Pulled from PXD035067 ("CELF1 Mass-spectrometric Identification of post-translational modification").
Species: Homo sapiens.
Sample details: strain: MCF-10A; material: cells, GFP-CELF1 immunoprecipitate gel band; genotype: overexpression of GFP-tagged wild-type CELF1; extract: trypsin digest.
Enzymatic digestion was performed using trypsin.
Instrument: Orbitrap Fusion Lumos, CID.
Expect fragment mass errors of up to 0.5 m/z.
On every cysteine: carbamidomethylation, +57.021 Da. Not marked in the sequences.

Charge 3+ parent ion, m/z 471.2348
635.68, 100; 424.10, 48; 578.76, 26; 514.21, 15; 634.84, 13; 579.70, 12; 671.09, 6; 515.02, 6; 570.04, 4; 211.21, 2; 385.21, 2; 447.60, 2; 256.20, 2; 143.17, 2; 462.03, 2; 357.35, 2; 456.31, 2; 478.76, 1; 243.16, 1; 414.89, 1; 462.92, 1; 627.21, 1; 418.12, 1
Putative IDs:
  AALEAQN[Deamidated]ALHNMK (possible, 60%)
  AALEAQNALHN[Deamidated]MK (unlikely, 30%)
  AALEAQ[Deamidated]NALHNMK (unlikely, 5%)
Species: Homo sapiens; Measured neutral mass: 1410.683 Da
What each peak is, taking the likeliest candidate: {"143.17": "b2", "256.20": "b3", "385.21": "b4", "424.10": "y11^3", "514.21": "y9^2", "570.04": "y10-H2O^2", "578.76": "y10^2", "635.68": "y11^2", "671.09": "y12^2"}